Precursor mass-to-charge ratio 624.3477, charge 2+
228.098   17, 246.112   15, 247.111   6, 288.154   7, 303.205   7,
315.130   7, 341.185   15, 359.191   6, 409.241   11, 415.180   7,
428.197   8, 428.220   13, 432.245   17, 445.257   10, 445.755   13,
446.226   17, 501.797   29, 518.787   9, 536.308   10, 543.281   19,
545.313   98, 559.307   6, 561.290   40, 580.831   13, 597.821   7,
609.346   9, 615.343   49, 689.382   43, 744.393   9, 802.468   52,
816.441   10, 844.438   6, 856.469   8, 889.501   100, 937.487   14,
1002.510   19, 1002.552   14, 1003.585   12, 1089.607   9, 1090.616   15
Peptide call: SASLSLKEEGVK
Match confidence: very strong, 99%
Molecular formula: C53H94N14O20
Precursor mass error: +3.2 ppm
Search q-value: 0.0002
Observed mass: 1246.681 Da
Residues whose order the peaks leave open: V11-K12
Assignments: 303.205 [y3 +GVK]; 432.245 [y4 +E]; 561.290 [y5 +E]; 689.382 [y6 +K]; 802.468 [y7 +L]; 889.501 [y8 +S]; 445.257 [y8++]; 501.797 [y9++ +L]; 1089.607 [y10 +S]; 545.313 [y10++]; 580.831 [y11++ +A]; 246.112 [b3 +SAS]; 359.191 [b4 +L]; 446.226 [b5 +S]; 559.307 [b6 +L]; 816.441 [b8 +KE]; 1002.510 [b10 +EG]; 543.281 [y5-H2O]; 536.308 [y10-H2O++]; 228.098 [b3-H2O]; 341.185 [b4-H2O]; 428.220 [b5-H2O]; 615.343 [p-H2O++]; 288.154 [internal SLS]; 415.180 [internal EEGV]

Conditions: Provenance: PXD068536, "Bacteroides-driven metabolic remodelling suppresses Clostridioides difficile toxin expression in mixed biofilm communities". The sample comes from Phocaeicola dorei CL02T00C15. Recorded for this sample: strain: CL02T00C15; medium: SAB+ broth. Enzymatic digestion was performed using trypsin. Instrument used: timsTOF Pro.